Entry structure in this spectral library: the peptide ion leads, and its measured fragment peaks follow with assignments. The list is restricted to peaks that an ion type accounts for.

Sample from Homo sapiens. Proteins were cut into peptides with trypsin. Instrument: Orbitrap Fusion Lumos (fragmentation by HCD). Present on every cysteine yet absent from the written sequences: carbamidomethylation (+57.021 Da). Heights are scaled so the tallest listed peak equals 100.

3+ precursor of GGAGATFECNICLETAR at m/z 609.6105
175.118 10 y1
186.087 3 b3
215.113 2 a4
221.128 7 int(TF-28)
243.107 5 b4
246.127 6 int(IC-28)
246.154 4 y2
249.123 4 int(TF)
274.121 5 int(IC)
275.082 4 int(CN)
277.119 3 int(FE)
286.150 9 a5
314.144 10 b5
347.203 15 y3
366.179 4 y6-18^2
397.186 4 b6-18
415.190 4 b6
431.727 4 y7^2
476.246 36 y4
544.249 6 b7-18
589.330 47 y5
673.291 6 b8-18
691.305 5 b8
749.359 100 y6
862.444 13 y7
947.373 6 b10-18
948.349 7 b10-17
965.377 11 b10
976.484 12 y8
1061.429 4 b11-17
1078.469 4 b11
1136.512 6 y9
1265.551 4 y10
Confidence: firm

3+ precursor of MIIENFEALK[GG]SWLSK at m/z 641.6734
217.136 100 a2
234.144 17 y2
245.131 16 b2
620.343 34 y5
862.479 21 y6
1046.599 30 y8
1175.637 33 y9
1436.758 20 y11
Confidence: firm